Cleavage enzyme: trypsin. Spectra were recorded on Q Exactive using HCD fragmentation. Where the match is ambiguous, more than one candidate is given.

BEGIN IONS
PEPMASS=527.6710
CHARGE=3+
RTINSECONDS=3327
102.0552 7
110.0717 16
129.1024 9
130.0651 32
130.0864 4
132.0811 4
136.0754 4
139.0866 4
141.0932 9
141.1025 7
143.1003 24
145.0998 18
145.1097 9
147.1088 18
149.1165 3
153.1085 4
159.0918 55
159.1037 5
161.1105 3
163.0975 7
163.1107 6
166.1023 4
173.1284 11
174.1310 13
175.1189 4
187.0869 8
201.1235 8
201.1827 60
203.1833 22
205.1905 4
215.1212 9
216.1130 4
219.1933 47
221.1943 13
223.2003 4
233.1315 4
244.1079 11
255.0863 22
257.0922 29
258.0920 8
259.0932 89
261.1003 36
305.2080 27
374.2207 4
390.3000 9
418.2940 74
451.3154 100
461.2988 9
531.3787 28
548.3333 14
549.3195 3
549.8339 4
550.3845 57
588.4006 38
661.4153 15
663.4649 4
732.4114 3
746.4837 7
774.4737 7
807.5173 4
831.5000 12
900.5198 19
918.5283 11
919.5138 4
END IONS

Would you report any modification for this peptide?
Yes: an iTRAQ 8-plex tag on the N-terminus and an iTRAQ 8-plex tag on K9.

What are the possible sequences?
(+304.21)-LIGWGSIVK(+304.21), 0.99

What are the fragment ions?
451.3154 is y1; 418.2940 is b1; 550.3845 is y2; 159.0918 is imm W; 588.4006 is b3; 531.3787 is b2; 305.2080 is intact tag; 900.5198 is b6-H2O; 831.5000 is b5; 918.5283 is b6; 390.3000 is a1; 774.4737 is b4; 746.4837 is a4; 663.4649 is y3; 807.5173 is y5

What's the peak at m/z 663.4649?
m/z 663.4649 is assigned as y3, that is, the last 3 residues (IVK), charge 1+.

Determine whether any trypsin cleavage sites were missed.
None.

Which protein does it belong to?
protein-synthesizing GTPase (PCOR1329_LOCUS14272, A0ABN9QS96, Prorocentrum cordatum), residues 669 to 677; the same sequence is also encoded elsewhere (other genes: 1).